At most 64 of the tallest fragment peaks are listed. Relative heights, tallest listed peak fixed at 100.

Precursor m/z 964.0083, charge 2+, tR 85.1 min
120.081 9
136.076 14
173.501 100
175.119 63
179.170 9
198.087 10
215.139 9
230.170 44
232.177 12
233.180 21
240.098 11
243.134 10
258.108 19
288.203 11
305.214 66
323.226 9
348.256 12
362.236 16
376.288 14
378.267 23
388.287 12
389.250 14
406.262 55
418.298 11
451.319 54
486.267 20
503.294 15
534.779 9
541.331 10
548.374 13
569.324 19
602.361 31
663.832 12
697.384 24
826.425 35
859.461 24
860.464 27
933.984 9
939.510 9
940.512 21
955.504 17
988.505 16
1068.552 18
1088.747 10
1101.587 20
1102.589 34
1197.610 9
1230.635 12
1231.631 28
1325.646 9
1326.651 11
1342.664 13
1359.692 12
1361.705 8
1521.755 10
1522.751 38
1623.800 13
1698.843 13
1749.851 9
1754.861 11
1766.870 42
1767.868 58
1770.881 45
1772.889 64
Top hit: (tmtpro)-TYQELEQEVNTLR (near certain, 99%)
Modifications: a TMTpro tag on the N-terminus
Chemical formula: C77[13C]7H136N20[15N]2O29
Calculated mass: 1926.0019 Da
Precursor error: +0.1 ppm
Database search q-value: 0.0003
Precursor neutral mass: 1926.002 Da
Order taken from the database: Q7-E8
What each peak is: Imm-Y (136.076), y1 (175.119), y2 (288.203), tag ion (305.214), a1 (378.267), y3 (389.250), b1 (406.262), y4-NH3 (486.267), y4 (503.294), a2 (541.331), b2 (569.324), y5 (602.361), b3 (697.384), b4 (826.425), y7 (859.461), b5 (939.510), y8 (988.505), b6 (1068.552), y9 (1101.587), y10 (1230.635), b8 (1325.646), b8 isotope (1326.651), y12 (1521.755)

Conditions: The sample originates from Rattus norvegicus. Sample conditions: material: whole brain. The digest was prepared with trypsin. Spectra were acquired by HCD fragmentation; the instrument was Orbitrap Fusion.